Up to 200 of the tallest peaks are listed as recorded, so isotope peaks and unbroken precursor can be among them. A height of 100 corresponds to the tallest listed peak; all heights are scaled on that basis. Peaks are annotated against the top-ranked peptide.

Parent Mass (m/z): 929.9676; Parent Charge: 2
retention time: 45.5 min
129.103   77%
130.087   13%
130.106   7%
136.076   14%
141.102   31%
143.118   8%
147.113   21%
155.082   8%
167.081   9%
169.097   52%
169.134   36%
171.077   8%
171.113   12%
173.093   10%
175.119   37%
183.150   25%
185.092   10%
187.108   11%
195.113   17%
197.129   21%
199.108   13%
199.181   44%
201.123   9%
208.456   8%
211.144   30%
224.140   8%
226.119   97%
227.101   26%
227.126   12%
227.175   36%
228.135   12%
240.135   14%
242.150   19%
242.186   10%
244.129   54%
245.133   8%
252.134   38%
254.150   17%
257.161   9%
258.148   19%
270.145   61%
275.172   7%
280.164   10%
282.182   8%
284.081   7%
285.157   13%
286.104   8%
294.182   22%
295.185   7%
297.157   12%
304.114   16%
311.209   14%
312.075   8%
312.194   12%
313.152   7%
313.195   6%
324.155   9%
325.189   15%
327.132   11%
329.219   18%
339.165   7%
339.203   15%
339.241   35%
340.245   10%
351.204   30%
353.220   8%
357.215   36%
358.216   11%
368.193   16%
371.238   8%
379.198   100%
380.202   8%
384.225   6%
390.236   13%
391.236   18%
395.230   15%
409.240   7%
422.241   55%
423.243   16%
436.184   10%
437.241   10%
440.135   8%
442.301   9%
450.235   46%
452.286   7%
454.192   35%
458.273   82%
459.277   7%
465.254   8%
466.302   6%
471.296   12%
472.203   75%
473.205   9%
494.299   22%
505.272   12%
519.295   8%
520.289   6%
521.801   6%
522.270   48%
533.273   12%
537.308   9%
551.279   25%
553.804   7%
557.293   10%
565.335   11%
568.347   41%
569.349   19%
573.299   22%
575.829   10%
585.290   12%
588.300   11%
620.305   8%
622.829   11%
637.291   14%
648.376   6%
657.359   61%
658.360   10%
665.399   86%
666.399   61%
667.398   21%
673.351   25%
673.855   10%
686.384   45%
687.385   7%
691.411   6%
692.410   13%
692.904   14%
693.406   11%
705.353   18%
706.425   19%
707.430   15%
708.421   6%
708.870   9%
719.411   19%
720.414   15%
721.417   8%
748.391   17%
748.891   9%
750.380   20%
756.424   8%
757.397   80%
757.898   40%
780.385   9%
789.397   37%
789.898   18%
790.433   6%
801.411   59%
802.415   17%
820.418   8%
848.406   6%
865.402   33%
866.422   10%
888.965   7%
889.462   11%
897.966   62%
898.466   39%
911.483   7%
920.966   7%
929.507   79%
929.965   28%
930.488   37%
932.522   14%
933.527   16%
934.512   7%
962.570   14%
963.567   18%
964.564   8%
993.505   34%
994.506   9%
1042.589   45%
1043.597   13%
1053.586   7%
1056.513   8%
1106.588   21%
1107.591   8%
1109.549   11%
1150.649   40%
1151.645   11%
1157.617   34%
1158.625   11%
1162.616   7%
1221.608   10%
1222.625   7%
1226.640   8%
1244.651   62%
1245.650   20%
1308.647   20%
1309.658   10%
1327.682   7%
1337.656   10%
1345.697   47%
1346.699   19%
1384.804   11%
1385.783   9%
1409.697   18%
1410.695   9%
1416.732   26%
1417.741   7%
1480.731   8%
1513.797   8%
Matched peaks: 379.198 is b4+; 458.273 is y4-CH4SO+; 757.397 is y14-CH4SO++; 929.507 is y8-CH4SO+; 897.966 is precursor-CH4SO++; 1244.651 is y11-CH4SO+; 801.411 is y7-CH4SO+; 422.241 is a5+; 522.270 is y4+; 1345.697 is y12-CH4SO+; 450.235 is b5+; 1042.589 is y9-CH4SO+; 686.384 is y6-CH4SO+; 757.898 is y14-CH4SO++ M+1; 898.466 is precursor-CH4SO++ M+1; 175.119 is y1+; 789.397 is y14++; 993.505 is y8+; 1157.617 is y10-CH4SO+; 865.402 is y7+; 351.204 is a4+; 929.965 is precursor++; 1416.732 is y13-CH4SO+; 673.351 is y12-CH4SO++; 551.279 is b6+; 573.299 is y5-CH4SO+; 1106.588 is y9+; 750.380 is y6+; 1245.650 is y11-CH4SO+ M+1; 1308.647 is y11+; 1346.699 is y12-CH4SO+ M+1; 1409.697 is y12+; 789.898 is y14++ M+1; 705.353 is y12++; 254.150 is a3+; 802.415 is y7-CH4SO+ M+1; 423.243 is a5+ M+1; 1043.597 is y9-CH4SO+ M+1; 533.273 is b6-H2O+; 1158.625 is y10-CH4SO+ M+1; 1109.549 is b11+; 1337.656 is b13+; 673.855 is y12-CH4SO++ M+1; 1221.608 is y10+; 1309.658 is a13+; 866.422 is b9+; 994.506 is y8+ M+1; 1410.695 is y12+ M+1; 780.385 is y14-H2O++; 620.305 is b7-H2O+; 380.202 is b4+ M+1; 1107.591 is y9+ M+1; 1480.731 is y13+; 1513.797 is y14-CH4SO+; 371.238 is y3-CH4SO+; 920.966 is precursor-H2O++; 687.385 is y6-CH4SO+ M+1; 1417.741 is y13-CH4SO+ M+1; 459.277 is y4-CH4SO+ M+1
Call: [Gln->pyro-Glu]-QGLPATSDIKDIDSLM[Oxidation]R (99%)
Chemical formula: C78H131N21O29S; Calculated monoisotopic mass: 1857.9142 Da; Cleavages seen: 11 of 16; Organism: Felis catus; Residues the ladder does not order: Q1-L3, I12-D13, S14-M16

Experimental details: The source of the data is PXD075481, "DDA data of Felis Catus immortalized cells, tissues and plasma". The sample was taken from Felis catus. The sample: material: brain tissue; health: healthy. Digestion of the proteins employed trypsin. Instrument used: Q Exactive HF. Fragmentation used: HCD.